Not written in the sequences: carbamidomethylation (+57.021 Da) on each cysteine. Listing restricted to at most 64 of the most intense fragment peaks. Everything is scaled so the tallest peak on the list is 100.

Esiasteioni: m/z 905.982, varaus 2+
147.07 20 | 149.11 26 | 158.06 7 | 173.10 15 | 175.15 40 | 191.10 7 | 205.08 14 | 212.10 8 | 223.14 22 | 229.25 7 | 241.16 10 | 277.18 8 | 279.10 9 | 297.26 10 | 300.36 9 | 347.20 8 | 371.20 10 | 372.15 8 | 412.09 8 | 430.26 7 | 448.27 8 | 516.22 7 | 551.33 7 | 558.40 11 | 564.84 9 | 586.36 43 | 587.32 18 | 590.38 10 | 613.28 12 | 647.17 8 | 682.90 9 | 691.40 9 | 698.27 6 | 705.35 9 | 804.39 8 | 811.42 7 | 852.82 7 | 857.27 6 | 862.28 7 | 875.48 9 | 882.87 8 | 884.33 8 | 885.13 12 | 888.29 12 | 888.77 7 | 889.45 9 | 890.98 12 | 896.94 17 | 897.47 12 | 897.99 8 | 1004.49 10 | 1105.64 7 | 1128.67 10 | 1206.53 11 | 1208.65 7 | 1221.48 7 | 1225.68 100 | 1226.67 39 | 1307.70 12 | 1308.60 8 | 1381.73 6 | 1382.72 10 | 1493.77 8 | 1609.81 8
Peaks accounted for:
mz,ion
175.15,y1 +R
558.40,y6
516.22,y11^2
1128.67,y12 +P
564.84,y12^2
1225.68,y13 +P
613.28,y13^2
586.36,b6
158.06,y1-NH3
229.25,y2-NH3
1208.65,y13-NH3
241.16,b3-NH3
1307.70,b14-NH3
173.10,a2
691.40,y14^2 or b15^2
896.94,parent-H2O^2
587.32,b6 isotope
1226.67,y13 isotope
1308.60,b14-NH3 isotope
ID: SLGTARPPPSMSAAGLAAR
Certainty: 90%
Lower-ranked matches: none
Modifications: none
Elemental formula: C76H131N25O24S
Monoisotopic mass: 1809.9520 Da
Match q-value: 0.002
Protein match: Serine/arginine repetitive matrix protein 2 (Srrm2, Q8BTI8)
Position in protein: 2141-2159
Measured neutral mass: 1809.949 Da
Specificity: one end was not made by the enzyme

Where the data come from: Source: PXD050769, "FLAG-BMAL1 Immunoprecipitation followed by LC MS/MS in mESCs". Taxon: Mus musculus. Conditions of this sample: strain: embryonic stem cells; material: nuclear extract; genotype: FLAG-BMAL1 expressing; treatment: anti-FLAG immunoprecipitation; extract: anti-FLAG pull-down, on-bead tryptic digest. Enzyme: trypsin. Acquisition details: instrument LTQ Orbitrap, fragmentation HCD. Fragment tolerance: 0.5 m/z.